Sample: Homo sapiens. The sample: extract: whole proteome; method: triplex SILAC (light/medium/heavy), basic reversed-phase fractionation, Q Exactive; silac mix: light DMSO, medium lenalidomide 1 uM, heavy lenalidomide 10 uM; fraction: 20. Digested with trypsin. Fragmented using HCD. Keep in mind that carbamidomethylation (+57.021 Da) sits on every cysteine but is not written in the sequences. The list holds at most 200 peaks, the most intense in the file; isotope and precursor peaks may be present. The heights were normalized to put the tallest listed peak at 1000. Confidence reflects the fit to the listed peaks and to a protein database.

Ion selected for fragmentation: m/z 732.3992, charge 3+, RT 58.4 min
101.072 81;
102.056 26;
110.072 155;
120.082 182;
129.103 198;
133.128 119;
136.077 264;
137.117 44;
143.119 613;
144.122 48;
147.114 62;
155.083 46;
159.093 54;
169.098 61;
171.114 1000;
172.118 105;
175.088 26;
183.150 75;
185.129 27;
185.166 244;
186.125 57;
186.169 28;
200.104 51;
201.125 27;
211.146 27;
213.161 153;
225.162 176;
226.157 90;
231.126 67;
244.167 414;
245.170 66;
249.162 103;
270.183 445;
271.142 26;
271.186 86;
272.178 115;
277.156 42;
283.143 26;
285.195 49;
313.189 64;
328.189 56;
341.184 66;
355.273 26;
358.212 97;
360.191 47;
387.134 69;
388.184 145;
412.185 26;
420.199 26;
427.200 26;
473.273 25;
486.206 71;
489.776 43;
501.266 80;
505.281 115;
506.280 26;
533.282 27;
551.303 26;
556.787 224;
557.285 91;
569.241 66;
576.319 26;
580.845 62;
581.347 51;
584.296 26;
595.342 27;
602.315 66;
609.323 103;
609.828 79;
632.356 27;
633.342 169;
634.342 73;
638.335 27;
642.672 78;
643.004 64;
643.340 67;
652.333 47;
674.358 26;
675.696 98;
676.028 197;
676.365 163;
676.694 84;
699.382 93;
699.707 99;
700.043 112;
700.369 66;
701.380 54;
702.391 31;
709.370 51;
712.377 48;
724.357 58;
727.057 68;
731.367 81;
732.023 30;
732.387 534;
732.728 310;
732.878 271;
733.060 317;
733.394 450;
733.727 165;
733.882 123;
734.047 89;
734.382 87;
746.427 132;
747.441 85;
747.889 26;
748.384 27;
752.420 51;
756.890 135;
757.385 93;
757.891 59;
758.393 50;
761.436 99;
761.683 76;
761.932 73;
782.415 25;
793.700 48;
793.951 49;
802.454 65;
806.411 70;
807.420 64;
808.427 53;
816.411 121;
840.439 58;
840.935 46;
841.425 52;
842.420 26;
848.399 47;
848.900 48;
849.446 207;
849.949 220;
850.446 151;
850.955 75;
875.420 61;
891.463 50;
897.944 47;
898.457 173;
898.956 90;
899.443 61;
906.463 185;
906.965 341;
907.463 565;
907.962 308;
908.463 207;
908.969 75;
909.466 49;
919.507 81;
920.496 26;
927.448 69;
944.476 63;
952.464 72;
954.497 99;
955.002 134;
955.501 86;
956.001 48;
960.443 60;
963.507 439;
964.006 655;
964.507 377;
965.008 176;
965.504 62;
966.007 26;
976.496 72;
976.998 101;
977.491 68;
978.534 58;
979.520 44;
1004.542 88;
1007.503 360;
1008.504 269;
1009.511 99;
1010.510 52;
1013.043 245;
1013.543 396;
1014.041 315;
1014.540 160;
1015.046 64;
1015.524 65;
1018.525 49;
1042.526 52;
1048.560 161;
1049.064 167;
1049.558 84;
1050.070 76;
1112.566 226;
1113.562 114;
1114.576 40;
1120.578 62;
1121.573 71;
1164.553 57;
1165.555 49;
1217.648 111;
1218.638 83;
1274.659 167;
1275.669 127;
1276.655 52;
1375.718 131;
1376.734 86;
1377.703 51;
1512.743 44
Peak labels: {"147.11": "y1", "244.17": "y2", "358.21": "y3", "505.28": "y4", "633.34": "y5", "746.43": "y6", "906.46": "y7", "1007.50": "y8", "1120.58": "y9", "1217.65": "y10", "609.32": "y10 2+", "1274.66": "y11", "1375.72": "y12", "756.89": "y13 2+", "849.45": "y15 2+", "906.97": "y16 2+", "963.51": "y17 2+", "642.67": "y17 3+", "1013.04": "y18 2+", "675.70": "y18 3+", "1048.56": "y19 2+", "171.11": "b2", "270.18": "b3", "978.53": "b10", "489.78": "b10 2+", "129.10": "y1-H2O", "226.16": "y2-H2O", "341.18": "y3-NH3", "747.89": "y13-H2O 2+", "748.38": "y13-NH3 2+", "840.44": "y15-H2O 2+", "897.94": "y16-H2O 2+", "898.46": "y16-NH3 2+", "954.50": "y17-H2O 2+", "955.00": "y17-NH3 2+", "1004.54": "y18-NH3 2+", "802.45": "b8-H2O", "143.12": "a2", "155.08": "internal-GP", "183.15": "internal-PI-CO", "185.17": "internal-VL-CO", "186.13": "internal-GK", "211.15": "internal-PI", "213.16": "internal-VL", "328.19": "internal-VLD", "101.07": "Q immonium", "110.07": "H immonium", "120.08": "F immonium", "144.12": "a2 13C", "172.12": "b2 13C", "186.17": "internal-VL-CO 13C", "245.17": "y2 13C", "271.19": "b3 13C", "506.28": "y4 13C", "609.83": "y10 2+ 13C", "634.34": "y5 13C", "643.00": "y17 3+ 13C", "643.34": "y17 3+ 13C2", "676.03": "y18 3+ 13C", "676.37": "y18 3+ 13C2", "676.69": "y18 3+ 13C3", "840.94": "y15-H2O 2+ 13C", "849.95": "y15 2+ 13C", "850.45": "y15 2+ 13C2", "850.96": "y15 2+ 13C3", "898.96": "y16-NH3 2+ 13C", "907.46": "y16 2+ 13C", "907.96": "y16 2+ 13C2", "908.46": "y16 2+ 13C3", "955.50": "y17-NH3 2+ 13C", "956.00": "y17-NH3 2+ 13C2", "964.01": "y17 2+ 13C", "964.51": "y17 2+ 13C2", "965.01": "y17 2+ 13C3", "1008.50": "y8 13C", "1009.51": "y8 13C2", "1010.51": "y8 13C3", "1013.54": "y18 2+ 13C", "1014.04": "y18 2+ 13C2", "1014.54": "y18 2+ 13C3", "1049.06": "y19 2+ 13C", "1049.56": "y19 2+ 13C2", "1121.57": "y9 13C", "1275.67": "y11 13C"}
Rank 1: VAVLDGKHTGPITCLQFNPK, 0.99
Calculated monoisotopic mass: 2194.1569 Da; Precursor error: +8.6 ppm; Explained intensity: 60%; Bond coverage: 18 of 19; From protein: WD repeat-containing protein 82 (WDR82, Q6UXN9); Protein positions: 274-293; Precursor neutral mass: 2194.176 Da